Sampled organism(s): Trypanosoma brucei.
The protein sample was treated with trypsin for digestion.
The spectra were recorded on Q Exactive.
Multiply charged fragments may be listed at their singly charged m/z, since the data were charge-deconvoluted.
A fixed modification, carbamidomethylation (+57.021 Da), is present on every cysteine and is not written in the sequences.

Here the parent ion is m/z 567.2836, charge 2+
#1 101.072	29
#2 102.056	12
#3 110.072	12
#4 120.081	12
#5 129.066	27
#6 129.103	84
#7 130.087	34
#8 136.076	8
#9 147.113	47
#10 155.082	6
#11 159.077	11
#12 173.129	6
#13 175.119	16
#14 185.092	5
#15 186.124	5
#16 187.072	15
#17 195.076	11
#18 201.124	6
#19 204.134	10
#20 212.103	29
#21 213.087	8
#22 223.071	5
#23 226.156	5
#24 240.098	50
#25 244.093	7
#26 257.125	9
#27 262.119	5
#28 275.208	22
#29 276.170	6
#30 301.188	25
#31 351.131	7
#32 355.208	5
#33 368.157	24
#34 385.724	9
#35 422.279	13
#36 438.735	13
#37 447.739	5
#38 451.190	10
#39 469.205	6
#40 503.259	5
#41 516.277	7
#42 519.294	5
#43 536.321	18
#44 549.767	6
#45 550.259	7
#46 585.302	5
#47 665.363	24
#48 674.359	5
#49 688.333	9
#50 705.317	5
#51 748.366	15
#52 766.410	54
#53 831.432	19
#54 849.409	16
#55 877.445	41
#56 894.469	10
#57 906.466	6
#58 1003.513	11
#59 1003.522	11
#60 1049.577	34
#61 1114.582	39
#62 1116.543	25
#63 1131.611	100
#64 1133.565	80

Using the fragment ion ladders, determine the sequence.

A neutral mass of 1132.553 Da follows from the precursor at m/z 567.2836 with charge 2+.

y series (read from the C-terminus; start 19.018, water plus a proton):
y1 147.113: +128.095 = K
y2 275.208: +128.095 = K
y3 422.279: +147.071 = F
y4 536.321: +114.042 = N
y5 665.363: +129.042 = E
y6 766.410: +101.047 = T
y7 894.469: +128.059 = Q
Subtracting the last y ion from MH+: 239.09 = a gap (residues unknown)

b ladder from the N-terminus, baseline proton = 1.007:
b? 240.098: +239.091 = a gap (residues unknown)
b? 368.157: +128.059 = Q
b? 469.205: +101.048 = T

Sequence with mass gaps: [gap 239.091]QTENFKK.

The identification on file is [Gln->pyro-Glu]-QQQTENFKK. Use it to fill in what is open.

239.091 = [Gln->pyro-Glu]-QQ (calculated 239.091)
Peptide mass: 1132.551 Da (calculated).

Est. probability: 99%
What each peak is:
101.072,imm. Q
102.056,imm. E
120.081,imm. F
129.103,y1-H2O
130.087,y1-NH3
147.113,y1
212.103,a2
223.071,b2-NH3
240.098,b2
275.208,y2
351.131,b3-NH3
368.157,b3
422.279,y3
438.735,y7-H2O^2
447.739,y7^2
451.190,b4-H2O
469.205,b4
503.259,y8-NH3^2
519.294,y4-NH3
536.321,y4
665.363,y5
766.410,y6
877.445,y7-NH3
894.469,y7
1133.565,prec